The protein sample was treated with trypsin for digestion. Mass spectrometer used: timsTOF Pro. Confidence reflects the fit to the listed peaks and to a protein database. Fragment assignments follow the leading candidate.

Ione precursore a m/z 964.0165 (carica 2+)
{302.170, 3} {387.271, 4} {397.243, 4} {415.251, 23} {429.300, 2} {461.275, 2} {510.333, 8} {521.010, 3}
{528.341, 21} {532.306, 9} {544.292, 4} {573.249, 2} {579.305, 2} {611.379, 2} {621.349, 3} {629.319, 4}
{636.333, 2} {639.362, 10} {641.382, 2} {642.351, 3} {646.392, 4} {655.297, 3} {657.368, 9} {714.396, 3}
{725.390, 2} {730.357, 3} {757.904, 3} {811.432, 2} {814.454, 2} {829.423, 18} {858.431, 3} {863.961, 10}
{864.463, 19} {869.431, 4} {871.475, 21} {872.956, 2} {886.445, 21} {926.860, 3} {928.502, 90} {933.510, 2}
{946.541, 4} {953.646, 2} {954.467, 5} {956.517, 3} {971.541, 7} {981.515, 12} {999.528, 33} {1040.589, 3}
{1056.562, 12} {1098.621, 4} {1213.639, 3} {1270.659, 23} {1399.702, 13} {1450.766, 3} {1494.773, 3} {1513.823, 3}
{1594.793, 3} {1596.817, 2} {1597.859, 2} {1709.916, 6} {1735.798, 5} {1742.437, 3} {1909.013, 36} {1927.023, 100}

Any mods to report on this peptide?
No, none to report.

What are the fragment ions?
b3 302.17
b4-H2O 397.24
b4 415.25
y4 461.28
b5-H2O 510.33
b5 528.34
y5 532.31
b6-H2O 639.36
b7 714.40
b8-H2O 811.43
b8 829.42
y17++ 863.96
y17++ 13C 864.46
y8 871.48
b9 886.45
y9 928.50
a10 971.54
b10-H2O 981.52
b10 999.53
b11 1056.56
y11 1098.62
y12 1213.64
y13 1270.66
y14 1399.70
y15-H2O 1494.77
y17-NH3 1709.92
p 1927.02

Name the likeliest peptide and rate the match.
TVTLIEGDGIGPEIAQSVK (confidence 99%)

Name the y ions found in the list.
y4, y5, y8, y9, y11, y12, y13, y14 and y17.

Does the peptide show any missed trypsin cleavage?
Missed sites: 0.

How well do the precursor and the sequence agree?
Calculated m/z 964.0228 implies an error of -6.5 ppm.